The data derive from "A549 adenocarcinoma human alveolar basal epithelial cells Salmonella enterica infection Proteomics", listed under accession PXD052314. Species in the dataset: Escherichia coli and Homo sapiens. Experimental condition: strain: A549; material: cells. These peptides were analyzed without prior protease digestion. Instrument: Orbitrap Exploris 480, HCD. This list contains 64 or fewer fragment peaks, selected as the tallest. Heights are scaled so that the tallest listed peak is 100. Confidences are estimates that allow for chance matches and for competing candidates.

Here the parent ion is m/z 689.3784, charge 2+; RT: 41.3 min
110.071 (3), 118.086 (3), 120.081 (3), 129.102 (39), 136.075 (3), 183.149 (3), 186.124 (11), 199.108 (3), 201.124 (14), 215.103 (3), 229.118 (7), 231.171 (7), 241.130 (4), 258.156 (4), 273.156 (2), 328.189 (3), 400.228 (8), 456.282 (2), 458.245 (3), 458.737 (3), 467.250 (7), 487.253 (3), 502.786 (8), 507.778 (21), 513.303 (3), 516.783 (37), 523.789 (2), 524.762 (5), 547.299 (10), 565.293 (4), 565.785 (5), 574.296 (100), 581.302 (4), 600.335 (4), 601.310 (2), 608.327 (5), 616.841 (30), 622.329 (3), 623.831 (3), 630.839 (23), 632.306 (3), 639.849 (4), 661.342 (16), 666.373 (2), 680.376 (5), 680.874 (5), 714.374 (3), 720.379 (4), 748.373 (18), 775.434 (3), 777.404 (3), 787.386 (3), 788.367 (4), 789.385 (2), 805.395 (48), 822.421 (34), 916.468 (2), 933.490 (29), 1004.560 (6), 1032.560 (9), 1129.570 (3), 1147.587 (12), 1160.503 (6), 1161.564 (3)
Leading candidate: TRAAFNSGKVDIV - 99%
Modified residues: none
Calculated monoisotopic mass: 1376.7412 Da
Error: +0.7 ppm
Matched intensity: 72%
Bonds covered: 10 of 12
Species: Homo sapiens
Interpreted peaks:
| m/z | ion |
|---|---|
| 574.296 | b11++ |
| 805.395 | b8 |
| 516.783 | b10++ |
| 933.490 | b9 |
| 630.839 | b12++ |
| 507.778 | b10-H2O++ |
| 748.373 | b7 |
| 661.342 | b6 |
| 201.124 | internal DI-CO |
| 1147.587 | b11 |
| 186.124 | internal GK |
| 547.299 | b5 |
| 1032.560 | b10 |
| 400.228 | b4 |
| 467.250 | b9++ |
| 229.118 | internal DI |
| 231.171 | y2 |
| 1004.560 | a10 |
| 565.785 | b11-NH3++ |
| 680.874 | precursor-H2O++ M+1 |
| 680.376 | precursor-H2O++ |
| 565.293 | b11-H2O++ |
| 788.367 | b8-NH3 |
| 720.379 | a7 |
| 258.156 | b2 |
| 241.130 | b2-NH3 |
| 777.404 | a8 |
| 622.329 | b12-NH3++ |
| 120.081 | imm F |
| 458.737 | b9-NH3++ |
| 458.245 | b9-H2O++ |
| 328.189 | y3-H2O |
| 787.386 | b8-H2O |
| 215.103 | internal VD |
| 118.086 | y1 |
| 1129.570 | b11-H2O |
| 456.282 | internal KVDI |
| 273.156 | internal SGK |
| 916.468 | b9-NH3 |